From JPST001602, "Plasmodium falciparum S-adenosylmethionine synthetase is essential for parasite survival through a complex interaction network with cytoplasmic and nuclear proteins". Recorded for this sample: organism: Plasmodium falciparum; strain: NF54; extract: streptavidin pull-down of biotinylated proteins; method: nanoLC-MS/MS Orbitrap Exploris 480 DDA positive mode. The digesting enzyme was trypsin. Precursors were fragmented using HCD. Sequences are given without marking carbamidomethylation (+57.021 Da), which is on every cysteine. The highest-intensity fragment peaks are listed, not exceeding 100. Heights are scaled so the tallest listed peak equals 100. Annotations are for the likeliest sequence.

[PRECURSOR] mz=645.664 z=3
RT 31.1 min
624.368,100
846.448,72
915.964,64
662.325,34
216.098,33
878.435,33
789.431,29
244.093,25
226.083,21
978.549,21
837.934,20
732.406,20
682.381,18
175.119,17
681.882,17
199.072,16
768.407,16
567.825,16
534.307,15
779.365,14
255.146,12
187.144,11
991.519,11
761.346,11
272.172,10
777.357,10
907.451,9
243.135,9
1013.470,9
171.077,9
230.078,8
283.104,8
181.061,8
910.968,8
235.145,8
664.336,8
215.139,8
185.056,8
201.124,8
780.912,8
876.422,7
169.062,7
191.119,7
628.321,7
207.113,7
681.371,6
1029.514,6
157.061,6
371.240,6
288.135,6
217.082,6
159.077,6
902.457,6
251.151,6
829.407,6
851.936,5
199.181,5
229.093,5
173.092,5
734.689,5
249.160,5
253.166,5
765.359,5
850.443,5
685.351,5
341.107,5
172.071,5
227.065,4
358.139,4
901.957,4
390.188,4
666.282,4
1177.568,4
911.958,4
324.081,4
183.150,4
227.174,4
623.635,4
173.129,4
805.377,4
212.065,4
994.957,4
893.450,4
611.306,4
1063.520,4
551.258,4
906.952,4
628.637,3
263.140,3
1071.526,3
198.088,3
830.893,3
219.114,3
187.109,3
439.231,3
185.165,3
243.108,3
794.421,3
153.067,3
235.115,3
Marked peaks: 175.119 y1 +R | 272.172 y2 +P | 371.240 y3 +V | 534.307 y4 +Y | 681.371 y5 +F | 768.407 y6 +S | 978.549 y8 +PI | 567.825 y9(2+) +R | 624.368 y10(2+) +I | 681.882 y11(2+) +D | 732.406 y12(2+) +T | 789.431 y13(2+) +N | 846.448 y14(2+) +N | 910.968 y15(2+) +E | 244.093 b2 +NE | 358.139 b3 +N | 255.146 y2-NH3 | 780.912 y13-NH3(2+) | 837.934 y14-NH3(2+) | 901.957 y15-H2O(2+) | 902.457 y15-NH3(2+) | 226.083 b2-H2O | 227.065 b2-NH3 | 341.107 b3-NH3 | 216.098 a2 | 173.129 IS-CO internal | 199.072 TD-H2O internal | 201.124 IS internal | 217.082 TD internal | 229.093 NN internal | 235.145 YV-CO internal | 263.140 YV internal | 682.381 y11(2+) iso1
Sequence: NENNTDIRPISFYVPR
Reliability: confident, 99%
Could also be: n/a
Modified residues: none
Monoisotopic mass: 1933.9646 Da
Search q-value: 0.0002
Neutral mass: 1933.970 Da